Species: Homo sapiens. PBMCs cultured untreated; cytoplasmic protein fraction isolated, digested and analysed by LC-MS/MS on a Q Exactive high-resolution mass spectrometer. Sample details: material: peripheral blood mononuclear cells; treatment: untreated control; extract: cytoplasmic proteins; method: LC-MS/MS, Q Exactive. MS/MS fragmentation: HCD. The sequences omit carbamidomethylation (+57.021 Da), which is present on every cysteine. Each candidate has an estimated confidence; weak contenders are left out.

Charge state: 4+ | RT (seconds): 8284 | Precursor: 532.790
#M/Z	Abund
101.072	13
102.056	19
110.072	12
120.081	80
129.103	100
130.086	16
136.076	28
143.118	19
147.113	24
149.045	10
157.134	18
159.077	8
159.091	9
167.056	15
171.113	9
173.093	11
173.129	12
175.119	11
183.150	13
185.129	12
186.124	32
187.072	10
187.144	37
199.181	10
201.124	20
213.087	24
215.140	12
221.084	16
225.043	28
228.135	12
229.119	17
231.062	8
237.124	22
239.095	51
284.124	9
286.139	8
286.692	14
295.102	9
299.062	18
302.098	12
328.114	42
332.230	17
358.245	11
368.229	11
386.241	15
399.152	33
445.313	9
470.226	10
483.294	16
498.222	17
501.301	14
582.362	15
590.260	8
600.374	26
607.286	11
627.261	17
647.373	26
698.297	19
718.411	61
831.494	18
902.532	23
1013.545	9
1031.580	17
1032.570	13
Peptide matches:
  TLKGTVPDDAVEALADSLGKK: 0.90
Modifications: none | Calculated monoisotopic mass: 2127.1423 Da | Matched intensity: 47% | Species: Homo sapiens
Explained peaks: y1-H2O at 129.103 | y7 at 718.411 | internal-PDD at 328.114 | a2 at 187.144 | internal-PDDA at 399.152 | y6 at 647.373 | b6 at 600.374 | y1 at 147.113 | y9 at 902.532 | E immonium at 102.056 | y8 at 831.494 | y10 at 1031.580 | internal-PDDAVE at 627.261 | y3 at 332.230 | internal-PDDAV at 498.222 | y1-NH3 at 130.086 | b5-H2O at 483.294 | internal-KGTV at 386.241 | b6-H2O at 582.362 | b5 at 501.301 | internal-DDA at 302.098 | b2 at 215.140 | y4 at 445.313 | internal-DAV at 286.139